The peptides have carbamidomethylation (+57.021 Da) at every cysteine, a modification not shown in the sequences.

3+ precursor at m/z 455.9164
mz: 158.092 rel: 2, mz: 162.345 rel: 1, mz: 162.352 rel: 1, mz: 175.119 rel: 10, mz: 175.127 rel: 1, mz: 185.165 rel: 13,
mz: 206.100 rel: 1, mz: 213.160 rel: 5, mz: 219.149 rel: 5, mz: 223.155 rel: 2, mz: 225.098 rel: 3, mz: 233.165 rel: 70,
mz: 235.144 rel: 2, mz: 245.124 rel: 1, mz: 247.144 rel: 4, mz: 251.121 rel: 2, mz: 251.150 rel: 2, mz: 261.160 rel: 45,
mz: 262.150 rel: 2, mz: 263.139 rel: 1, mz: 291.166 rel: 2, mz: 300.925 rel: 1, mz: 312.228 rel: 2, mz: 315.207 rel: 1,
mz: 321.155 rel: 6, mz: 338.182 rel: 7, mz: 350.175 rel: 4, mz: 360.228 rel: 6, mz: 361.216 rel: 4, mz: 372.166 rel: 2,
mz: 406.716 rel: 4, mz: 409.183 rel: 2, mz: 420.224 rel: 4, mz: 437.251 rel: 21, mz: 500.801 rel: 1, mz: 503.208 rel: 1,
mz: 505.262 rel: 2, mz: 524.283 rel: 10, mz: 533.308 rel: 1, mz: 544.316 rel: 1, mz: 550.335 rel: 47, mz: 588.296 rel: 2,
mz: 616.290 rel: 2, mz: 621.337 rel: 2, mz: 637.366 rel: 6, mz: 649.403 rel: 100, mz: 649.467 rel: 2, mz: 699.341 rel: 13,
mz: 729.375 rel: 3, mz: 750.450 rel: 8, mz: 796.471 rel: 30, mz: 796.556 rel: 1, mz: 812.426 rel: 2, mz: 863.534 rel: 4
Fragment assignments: 175.119 is y1, 262.150 is y2, 361.216 is y3, 524.283 is y4, 637.366 is y5, 750.450 is y6, 863.534 is y7, 500.801 is y8++, 544.316 is y9++, 503.208 is b4, 616.290 is b5, 729.375 is b6, 158.092 is y1-NH3, 245.124 is y2-NH3, 251.121 is a2, 588.296 is a5
Potential peptides: {"MFSHILIYVSR": "good"}
Precursor error: -0.1 ppm; Cleavages seen: 9 of 10; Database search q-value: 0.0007; Precursor neutral mass: 1364.727 Da

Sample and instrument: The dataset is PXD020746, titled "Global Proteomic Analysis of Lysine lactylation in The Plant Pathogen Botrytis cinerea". Recorded for this sample: organism: Botrytis cinerea; strain: B05.10; material: mycelium; genotype: wild type; medium: YEPD; extract: anti-lactyllysine enriched tryptic peptides. The protease used was trypsin. Setup: Q Exactive HF, HCD.